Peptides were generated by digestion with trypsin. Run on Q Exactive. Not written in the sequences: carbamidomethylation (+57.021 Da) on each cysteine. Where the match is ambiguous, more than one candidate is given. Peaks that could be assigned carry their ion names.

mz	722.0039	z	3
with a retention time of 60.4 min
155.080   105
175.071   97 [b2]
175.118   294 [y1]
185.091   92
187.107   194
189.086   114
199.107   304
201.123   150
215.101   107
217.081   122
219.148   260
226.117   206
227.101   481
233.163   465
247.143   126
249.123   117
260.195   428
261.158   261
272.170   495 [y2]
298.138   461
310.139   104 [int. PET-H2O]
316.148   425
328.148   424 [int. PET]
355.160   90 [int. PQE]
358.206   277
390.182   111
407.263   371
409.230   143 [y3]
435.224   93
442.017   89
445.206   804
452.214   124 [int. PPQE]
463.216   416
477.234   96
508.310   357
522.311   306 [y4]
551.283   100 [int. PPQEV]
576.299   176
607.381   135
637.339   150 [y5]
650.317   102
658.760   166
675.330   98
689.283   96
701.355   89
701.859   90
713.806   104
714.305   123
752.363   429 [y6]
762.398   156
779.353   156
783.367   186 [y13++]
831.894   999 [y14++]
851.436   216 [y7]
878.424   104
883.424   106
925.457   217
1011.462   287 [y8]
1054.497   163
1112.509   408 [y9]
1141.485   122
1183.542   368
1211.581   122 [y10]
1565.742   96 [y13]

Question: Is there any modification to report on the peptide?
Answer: The answer is no.

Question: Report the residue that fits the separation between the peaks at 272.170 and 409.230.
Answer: With a residue mass of 137.059, histidine (H) matches the gap of 137.060.

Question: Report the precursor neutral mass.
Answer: The value is 2162.990 Da, the product of (m/z − 1.00728) and 3.

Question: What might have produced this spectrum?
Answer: SSPETPPQEVTCVDDIHPR
Estimated probability: 99%

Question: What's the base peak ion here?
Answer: At m/z 831.894: y14++, corresponding to the last 14 residues (PPQEVTCVDDIHPR), charge 2+.

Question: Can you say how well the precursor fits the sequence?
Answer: The theoretical m/z is 722.0040, which gives an error of -0.2 ppm.

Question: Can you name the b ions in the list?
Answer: b2.